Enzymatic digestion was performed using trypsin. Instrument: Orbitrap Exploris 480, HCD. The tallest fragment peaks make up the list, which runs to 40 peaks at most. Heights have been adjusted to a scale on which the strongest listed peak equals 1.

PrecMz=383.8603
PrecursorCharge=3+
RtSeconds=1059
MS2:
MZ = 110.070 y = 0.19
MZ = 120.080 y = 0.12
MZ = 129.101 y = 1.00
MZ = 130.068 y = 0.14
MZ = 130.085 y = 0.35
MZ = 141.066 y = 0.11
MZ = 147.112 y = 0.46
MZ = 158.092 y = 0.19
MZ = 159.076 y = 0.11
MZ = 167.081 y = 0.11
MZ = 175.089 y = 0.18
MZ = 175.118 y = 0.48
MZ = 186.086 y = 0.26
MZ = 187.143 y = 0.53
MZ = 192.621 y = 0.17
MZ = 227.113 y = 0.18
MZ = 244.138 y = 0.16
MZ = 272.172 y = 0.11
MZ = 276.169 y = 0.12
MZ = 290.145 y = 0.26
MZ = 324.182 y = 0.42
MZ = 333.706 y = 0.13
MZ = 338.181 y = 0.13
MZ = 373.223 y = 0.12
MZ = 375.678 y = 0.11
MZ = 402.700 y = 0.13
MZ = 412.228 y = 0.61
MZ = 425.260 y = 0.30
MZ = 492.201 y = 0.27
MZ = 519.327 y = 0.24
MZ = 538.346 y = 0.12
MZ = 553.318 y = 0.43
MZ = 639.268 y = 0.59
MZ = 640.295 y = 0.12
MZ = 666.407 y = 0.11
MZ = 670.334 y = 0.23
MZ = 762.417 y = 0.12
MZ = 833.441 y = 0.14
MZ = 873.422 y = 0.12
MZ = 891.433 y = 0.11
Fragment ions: 120.08 = immonium F, 129.10 = y1-H2O, 130.09 = y1-NH3, 147.11 = y1, 175.09 = a2, 519.33 = y4, 762.42 = y6, 833.44 = y7
Matches:
1) MANANEPFKK 90%
PTMs: none
Monoisotopic mass: 1148.5648 Da
Intensity explained: 27%
Neutral mass: 1148.559 Da